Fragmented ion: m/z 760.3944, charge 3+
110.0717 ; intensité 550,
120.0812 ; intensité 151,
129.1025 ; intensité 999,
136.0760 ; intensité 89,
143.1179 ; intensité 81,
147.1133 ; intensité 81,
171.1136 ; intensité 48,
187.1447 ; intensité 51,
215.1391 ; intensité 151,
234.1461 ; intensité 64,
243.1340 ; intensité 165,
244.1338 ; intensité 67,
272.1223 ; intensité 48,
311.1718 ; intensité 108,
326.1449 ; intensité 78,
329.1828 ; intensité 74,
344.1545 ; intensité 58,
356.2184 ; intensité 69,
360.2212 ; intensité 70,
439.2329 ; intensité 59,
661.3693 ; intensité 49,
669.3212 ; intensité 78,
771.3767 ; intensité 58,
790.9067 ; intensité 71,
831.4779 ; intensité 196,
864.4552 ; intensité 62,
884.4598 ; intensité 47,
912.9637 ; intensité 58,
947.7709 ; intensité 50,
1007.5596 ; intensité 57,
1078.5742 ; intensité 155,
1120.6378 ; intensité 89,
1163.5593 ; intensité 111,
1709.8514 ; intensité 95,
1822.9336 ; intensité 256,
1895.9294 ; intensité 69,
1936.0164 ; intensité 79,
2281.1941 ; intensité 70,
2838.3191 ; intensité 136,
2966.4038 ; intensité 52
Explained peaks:
mz,ion
147.1133,y1 +K
360.2212,y4 +AAA
661.3693,y7 +AMV
831.4779,y9 +GL
1709.8514,y18
1822.9336,y19 +I
1936.0164,y20 +I
344.1545,b4
129.1025,y1-H2O
326.1449,b4-H2O
439.2329,b5-H2O
311.1718,internal NTI-H2O
329.1828,internal NTI
Sequence: AGNTIIEPTSGNTGIGLAMVAAAK and a sodium ion in place of a proton (+21.982 Da), position not fixed by the fragments (tentative)

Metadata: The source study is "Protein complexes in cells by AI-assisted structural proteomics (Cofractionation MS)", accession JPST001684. The sample was prepared from Bacillus subtilis subsp. subtilis str. 168. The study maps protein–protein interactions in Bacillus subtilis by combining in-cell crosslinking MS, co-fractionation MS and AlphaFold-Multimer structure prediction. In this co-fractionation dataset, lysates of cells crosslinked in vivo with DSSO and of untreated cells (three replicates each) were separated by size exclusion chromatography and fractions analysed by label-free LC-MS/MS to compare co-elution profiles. Recorded for this sample: strain: 168. The digest was prepared with trypsin. Spectra were acquired on Q Exactive.